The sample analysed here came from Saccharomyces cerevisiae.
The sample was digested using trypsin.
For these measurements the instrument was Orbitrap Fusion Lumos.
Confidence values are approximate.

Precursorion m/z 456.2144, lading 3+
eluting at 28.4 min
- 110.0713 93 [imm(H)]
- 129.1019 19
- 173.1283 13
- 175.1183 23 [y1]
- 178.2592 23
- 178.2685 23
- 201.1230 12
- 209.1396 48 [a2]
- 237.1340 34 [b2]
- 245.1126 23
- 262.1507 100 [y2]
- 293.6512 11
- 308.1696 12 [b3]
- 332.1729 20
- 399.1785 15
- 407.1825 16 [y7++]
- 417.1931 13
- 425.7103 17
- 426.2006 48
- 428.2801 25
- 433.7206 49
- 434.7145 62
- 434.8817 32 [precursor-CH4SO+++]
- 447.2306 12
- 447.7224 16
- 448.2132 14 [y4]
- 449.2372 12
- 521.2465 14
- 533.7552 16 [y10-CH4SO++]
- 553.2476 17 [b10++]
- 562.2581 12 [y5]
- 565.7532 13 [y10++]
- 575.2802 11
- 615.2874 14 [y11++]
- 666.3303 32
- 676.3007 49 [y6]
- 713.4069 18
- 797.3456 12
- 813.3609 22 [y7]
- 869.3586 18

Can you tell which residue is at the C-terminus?
It is arginine (R).

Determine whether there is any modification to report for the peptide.
Yes, the peptide carries oxidation on M4.

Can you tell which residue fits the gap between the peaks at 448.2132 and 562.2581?
For a gap of 114.0449, the match is asparagine (N), with residue mass 114.0429.

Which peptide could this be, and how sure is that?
{"HVAM[+15.9949]VHNNADSR": 0.99}

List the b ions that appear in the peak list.
b2, b3 and b10.